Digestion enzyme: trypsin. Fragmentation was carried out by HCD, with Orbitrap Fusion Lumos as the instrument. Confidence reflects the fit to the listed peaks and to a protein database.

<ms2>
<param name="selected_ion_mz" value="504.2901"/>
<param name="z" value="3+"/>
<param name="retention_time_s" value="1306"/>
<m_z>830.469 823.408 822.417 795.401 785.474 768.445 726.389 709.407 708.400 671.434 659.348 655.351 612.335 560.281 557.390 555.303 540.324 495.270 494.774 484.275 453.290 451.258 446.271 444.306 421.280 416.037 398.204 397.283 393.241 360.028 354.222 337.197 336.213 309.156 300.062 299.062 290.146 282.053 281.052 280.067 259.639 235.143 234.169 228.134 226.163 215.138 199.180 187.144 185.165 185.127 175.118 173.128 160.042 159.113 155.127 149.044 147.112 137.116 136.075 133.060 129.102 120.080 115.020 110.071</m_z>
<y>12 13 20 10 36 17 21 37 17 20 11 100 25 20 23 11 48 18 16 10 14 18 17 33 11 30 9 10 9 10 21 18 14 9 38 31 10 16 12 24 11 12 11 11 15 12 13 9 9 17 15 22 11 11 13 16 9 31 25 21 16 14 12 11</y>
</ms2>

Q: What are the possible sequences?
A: K(+8)PPLLNNADSVQAK(+8) 99%

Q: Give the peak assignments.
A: {"y1-H2O": 137.12, "y1": 155.13, "y2": 226.16, "b2": 234.17, "y3-H2O": 336.21, "y3-NH3": 337.20, "y3": 354.22, "b7(2+)": 393.24, "internal-PPLL": 421.28, "b4": 444.31, "y4": 453.29, "y5": 540.32, "b5": 557.39, "y6": 655.35, "b6": 671.43, "y7": 726.39, "b7-NH3": 768.45, "b7": 785.47, "y8-H2O": 822.42, "y8-NH3": 823.41}